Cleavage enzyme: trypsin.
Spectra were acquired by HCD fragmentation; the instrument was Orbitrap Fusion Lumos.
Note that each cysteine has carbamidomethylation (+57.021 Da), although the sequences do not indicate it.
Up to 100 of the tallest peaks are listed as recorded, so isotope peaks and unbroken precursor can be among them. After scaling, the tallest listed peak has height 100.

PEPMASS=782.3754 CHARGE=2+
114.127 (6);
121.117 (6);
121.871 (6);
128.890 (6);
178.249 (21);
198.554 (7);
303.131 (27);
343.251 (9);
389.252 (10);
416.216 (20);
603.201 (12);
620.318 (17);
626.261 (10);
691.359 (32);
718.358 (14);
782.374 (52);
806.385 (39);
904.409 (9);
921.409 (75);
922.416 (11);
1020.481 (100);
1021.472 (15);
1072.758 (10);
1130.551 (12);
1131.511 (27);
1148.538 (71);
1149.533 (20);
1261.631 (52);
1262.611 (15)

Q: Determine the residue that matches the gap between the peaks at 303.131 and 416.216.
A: Here the gap is 113.085, a match for leucine or isoleucine (L/I) with its residue mass of 113.084.

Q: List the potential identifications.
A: SSQLQVDDAACTIR - 99%

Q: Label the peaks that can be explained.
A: y9 (1020.481), y8 (921.409), y10 (1148.538), precursor(2+) (782.374), y11 (1261.631), y7 (806.385), y6 (691.359), b3 (303.131), y10-NH3 (1131.511), b4 (416.216), y10 isotope (1149.533), y5 (620.318), y8 isotope (922.416), y3 (389.252)

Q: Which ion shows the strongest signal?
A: The peak at m/z 1020.481 belongs to y9, i.e. the last 9 residues (VDDAACTIR), charge 1+.

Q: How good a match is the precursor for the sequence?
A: Calculated m/z: 782.3752; error: +0.2 ppm.

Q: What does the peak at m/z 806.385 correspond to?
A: mz=806.385; ion=y7; description=the last 7 residues (DAACTIR), charge 1+

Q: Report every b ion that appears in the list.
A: b3 and b4.